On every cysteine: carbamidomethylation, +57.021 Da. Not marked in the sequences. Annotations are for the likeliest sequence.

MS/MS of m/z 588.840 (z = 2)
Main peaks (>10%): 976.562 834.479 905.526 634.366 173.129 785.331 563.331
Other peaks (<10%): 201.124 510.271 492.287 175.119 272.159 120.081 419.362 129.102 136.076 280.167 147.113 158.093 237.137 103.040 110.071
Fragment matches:
175.119,y1
492.287,y4
563.331,y5
634.366,y6
834.479,y8
905.526,y9
976.562,y10
201.124,b2
272.159,b3
158.093,y1-NH3
173.129,a2
120.081,imm. F
Top candidate: TVAASLAAGLFR
Estimated probability: 99%
PTMs: none
Molecular formula: C53H89N15O15
Monoisotopic mass: 1175.6663 Da
Matched intensity: 87%
Bonds covered: 7 of 11
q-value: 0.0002
Residues whose order the peaks leave open: T1-V2, S5-L6, G9-F11

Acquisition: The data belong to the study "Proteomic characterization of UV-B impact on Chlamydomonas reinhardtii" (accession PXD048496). In terms of species, the sample is from Chlamydomonas reinhardtii. The sample: material: cells, membrane-enriched pellet; treatment: UV-B; time: 16 h; medium: High Salt Medium. Digestion: trypsin. Measurements were performed with Q Exactive HF as the instrument.